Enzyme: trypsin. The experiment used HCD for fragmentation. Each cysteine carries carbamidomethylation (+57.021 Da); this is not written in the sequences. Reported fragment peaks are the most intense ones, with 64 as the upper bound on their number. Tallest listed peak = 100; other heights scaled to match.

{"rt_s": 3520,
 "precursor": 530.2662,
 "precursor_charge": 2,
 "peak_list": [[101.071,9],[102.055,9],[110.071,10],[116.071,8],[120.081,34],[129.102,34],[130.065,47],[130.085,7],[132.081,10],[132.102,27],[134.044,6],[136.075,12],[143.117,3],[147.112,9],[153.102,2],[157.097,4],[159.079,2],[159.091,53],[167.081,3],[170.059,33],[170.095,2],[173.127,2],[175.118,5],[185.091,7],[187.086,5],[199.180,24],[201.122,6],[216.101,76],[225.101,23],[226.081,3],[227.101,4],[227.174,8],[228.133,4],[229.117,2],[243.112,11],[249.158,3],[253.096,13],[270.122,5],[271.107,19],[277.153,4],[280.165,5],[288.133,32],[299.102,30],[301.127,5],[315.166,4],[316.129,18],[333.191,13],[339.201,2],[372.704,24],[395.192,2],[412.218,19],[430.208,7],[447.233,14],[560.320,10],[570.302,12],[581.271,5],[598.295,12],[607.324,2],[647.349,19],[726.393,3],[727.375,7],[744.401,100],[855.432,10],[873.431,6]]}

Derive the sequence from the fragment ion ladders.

The precursor has m/z 530.2662 and charge 2+, which gives a neutral mass of 1058.518 Da.

y ladder from the C-terminus, baseline water + proton = 19.018:
y1 147.112: +128.094 = K
y2 333.191: +186.079 = W
y3 447.233: +114.042 = N
y4 560.320: +113.087 = L/I
y5 647.349: +87.029 = S
y6 744.401: +97.052 = P
From the last y ion to the intact peptide (MH+): 315.12 = a gap consistent with E + W

That gives (315.12 Da)PSLNWK; these steps do not settle the rest. Mass does not tell L from I, so L stands for either.

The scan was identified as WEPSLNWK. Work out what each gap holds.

Gap 315.12 -> WE (315.122)
Calculated mass 1058.519 Da; observed 1058.518 Da.

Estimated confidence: 99%
Fragment ions: 744.401 y6 | 159.091 immonium W | 129.102 y1-H2O | 288.133 a2 | 372.704 y6^2 | 647.349 y5 | 412.218 int(PSLN) | 316.129 b2 | 447.233 y3 | 333.191 y2 | 598.295 int(PSLNW) | 855.432 y7-H2O | 560.320 y4 | 147.112 y1 | 102.055 immonium E | 727.375 y6-NH3 | 130.085 y1-NH3 | 430.208 y3-NH3 | 315.166 int(SLN) | 726.393 y6-H2O